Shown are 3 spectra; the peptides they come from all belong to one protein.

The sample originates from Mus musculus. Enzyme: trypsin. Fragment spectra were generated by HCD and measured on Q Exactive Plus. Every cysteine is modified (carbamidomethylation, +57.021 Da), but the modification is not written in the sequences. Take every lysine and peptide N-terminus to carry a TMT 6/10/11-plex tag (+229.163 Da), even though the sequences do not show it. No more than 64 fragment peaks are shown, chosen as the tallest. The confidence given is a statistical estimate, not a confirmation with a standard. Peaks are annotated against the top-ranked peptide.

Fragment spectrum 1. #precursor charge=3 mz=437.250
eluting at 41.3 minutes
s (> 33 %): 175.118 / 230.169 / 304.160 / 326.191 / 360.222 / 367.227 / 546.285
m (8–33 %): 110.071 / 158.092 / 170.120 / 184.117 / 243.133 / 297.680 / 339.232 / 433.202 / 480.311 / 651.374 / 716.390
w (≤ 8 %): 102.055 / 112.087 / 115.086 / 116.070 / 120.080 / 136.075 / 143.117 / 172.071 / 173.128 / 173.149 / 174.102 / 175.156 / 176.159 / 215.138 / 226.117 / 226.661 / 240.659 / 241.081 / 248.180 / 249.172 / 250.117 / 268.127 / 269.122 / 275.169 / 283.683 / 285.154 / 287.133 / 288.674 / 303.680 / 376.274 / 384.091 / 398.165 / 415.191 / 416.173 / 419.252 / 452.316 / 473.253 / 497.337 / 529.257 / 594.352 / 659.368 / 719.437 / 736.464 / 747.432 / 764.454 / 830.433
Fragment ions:
175.118,y1
304.160,y2
433.202,y3
546.285,y4
659.368,y5
716.390,y6
830.433,y7
367.227,b1
184.117,b1++
480.311,b2
240.659,b2++
594.352,b3
297.680,b3++
651.374,b4
326.191,b4++
764.454,b5
158.092,y1-NH3
287.133,y2-NH3
415.191,y3-H2O
416.173,y3-NH3
529.257,y4-NH3
288.674,b3-H2O++
747.432,b5-NH3
339.232,a1
452.316,a2
736.464,a5
172.071,int NG
215.138,int LE-CO
243.133,int LE
285.154,int LNG
102.055,immonium E
110.071,immonium H
112.087,immonium R-NH3
230.169,whole tag
Call: HLNGLLEER
ID confidence: 99%

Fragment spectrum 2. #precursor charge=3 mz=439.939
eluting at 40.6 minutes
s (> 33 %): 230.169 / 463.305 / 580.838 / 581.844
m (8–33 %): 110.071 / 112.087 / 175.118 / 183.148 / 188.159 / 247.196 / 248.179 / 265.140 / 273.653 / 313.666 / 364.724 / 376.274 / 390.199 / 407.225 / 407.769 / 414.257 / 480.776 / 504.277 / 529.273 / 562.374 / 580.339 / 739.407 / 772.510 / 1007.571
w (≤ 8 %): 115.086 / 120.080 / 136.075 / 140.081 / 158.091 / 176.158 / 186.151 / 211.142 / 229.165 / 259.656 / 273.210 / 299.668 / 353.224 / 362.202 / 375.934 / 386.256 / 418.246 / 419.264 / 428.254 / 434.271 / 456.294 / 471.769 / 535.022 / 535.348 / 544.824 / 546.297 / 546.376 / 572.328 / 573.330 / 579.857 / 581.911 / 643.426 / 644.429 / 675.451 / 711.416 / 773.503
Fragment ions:
376.274,y1
463.305,y2
562.374,y3
675.451,y4
772.510,y5
390.199,b1
546.297,b2
273.653,b2++
428.254,b5++
471.769,b6++
456.294,y6-NH3++
529.273,b2-NH3
265.140,b2-NH3++
313.666,b3-NH3++
739.407,b4-NH3
362.202,a1
112.087,immonium R-NH3
230.169,whole tag
Call: CRPLVSK
ID confidence: 99%

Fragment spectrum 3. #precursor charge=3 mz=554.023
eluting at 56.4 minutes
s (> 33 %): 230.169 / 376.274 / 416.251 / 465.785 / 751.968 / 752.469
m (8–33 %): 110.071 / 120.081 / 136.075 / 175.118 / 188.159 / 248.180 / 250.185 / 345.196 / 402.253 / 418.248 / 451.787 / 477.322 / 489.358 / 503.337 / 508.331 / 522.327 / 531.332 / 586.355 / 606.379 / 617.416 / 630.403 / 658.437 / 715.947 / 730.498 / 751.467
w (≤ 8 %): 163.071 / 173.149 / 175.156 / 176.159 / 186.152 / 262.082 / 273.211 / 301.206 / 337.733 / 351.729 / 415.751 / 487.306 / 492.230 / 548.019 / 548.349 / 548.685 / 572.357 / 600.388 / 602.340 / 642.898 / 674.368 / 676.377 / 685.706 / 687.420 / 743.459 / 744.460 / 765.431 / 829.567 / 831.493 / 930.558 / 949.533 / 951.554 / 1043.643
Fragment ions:
376.274,y1
489.358,y2
617.416,y3
730.498,y4
829.567,y5
658.437,y7++
345.196,b1
351.729,b2++
831.493,b3
416.251,b3++
930.558,b4
465.785,b4++
1043.643,b5
522.327,b5++
586.355,b6++
642.898,b7++
600.388,y3-NH3
548.019,parent-H2O+++
548.349,parent-NH3+++
230.169,whole tag
548.685,parent-NH3+++ 13C
Call: DKEVIQLK
ID confidence: 99%

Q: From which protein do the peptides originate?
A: Chromosome-associated kinesin KIF4 (Kif4, P33174).

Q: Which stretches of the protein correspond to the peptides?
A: CRPLVSK (16-22), DKEVIQLK (670-677), HLNGLLEER (764-772).

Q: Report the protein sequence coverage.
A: The peptides include 24 of the 1231 residues of the protein (2%).